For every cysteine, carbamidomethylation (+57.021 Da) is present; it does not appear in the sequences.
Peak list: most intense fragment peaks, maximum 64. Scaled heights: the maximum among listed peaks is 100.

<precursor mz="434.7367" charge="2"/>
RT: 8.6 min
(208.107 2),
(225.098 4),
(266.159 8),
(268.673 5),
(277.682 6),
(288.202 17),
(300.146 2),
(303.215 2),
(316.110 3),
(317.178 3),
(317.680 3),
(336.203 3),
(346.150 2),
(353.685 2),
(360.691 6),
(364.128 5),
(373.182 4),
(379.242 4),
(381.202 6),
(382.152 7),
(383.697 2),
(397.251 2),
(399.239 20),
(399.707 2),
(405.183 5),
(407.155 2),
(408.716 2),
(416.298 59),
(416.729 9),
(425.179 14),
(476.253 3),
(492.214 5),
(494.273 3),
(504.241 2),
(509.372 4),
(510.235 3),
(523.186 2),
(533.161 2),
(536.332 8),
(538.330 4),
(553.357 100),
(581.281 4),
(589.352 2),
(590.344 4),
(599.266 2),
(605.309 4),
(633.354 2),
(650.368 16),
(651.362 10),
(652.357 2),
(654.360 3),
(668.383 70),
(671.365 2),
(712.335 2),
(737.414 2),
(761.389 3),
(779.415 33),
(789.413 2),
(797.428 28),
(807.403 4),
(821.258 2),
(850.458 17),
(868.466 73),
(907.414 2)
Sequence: AEDHKIR [high, 98%]
Formula: C36H61N13O12
Mass error: +3.0 ppm
Matched intensity: 68%
Cleavages seen: 5 of 6
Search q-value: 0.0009
Protein: Small ribosomal subunit protein uS3 (rpsC, A5FMZ4)
Residues: 33-39
Specificity: one end was not made by the enzyme
Order not fixed by the main ion series: I6-R7
Assigned peaks:
- y2, 288.20
- y3, 416.30
- y4, 553.36
- y5, 668.38
- y6, 797.43
- b3, 316.11
- y4-17, 536.33
- y5-18, 650.37
- y5-17, 651.36
- y6-18, 779.42
- parent, 868.47
- internal HK, 266.16
- internal HKI, 379.24
- internal DHKI, 494.27

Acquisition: Sample from Flavobacterium johnsoniae. The peptides come from proteins digested with trypsin. MS/MS acquired on timsTOF Pro.